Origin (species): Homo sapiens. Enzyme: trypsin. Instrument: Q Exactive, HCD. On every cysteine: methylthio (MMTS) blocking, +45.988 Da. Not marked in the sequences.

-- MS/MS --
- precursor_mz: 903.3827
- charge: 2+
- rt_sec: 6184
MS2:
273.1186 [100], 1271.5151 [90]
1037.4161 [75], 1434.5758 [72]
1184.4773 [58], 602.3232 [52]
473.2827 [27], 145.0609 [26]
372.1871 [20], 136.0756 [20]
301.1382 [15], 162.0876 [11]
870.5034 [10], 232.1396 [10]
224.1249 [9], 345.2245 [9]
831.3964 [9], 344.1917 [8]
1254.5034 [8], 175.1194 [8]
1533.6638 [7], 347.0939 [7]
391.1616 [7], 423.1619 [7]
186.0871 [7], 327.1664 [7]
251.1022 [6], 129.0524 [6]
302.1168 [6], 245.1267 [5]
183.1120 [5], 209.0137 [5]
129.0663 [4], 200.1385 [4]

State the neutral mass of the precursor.
1804.751 Da [(m/z − 1.00728) × 2].

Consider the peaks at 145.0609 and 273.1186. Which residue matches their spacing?
Subtraction gives 128.0577, which matches the residue mass of glutamine (Q) (128.0586).

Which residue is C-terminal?
It is arginine (R).

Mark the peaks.
int(GA) 129.0663 | immonium Y 136.0756 | b2 145.0609 | y1 175.1194 | int(GQ) 186.0871 | y2 232.1396 | a3 245.1267 | int(YS) 251.1022 | b3 273.1186 | a4 344.1917 | y3 345.2245 | b4 372.1871 | y5 473.2827 | y6 602.3232 | y8 831.3964 | y10 1037.4161 | y11 1184.4773 | y12 1271.5151 | y13 1434.5758

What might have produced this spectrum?
SGQVYSFGCNDEGALGR
Confidence in the match: 99%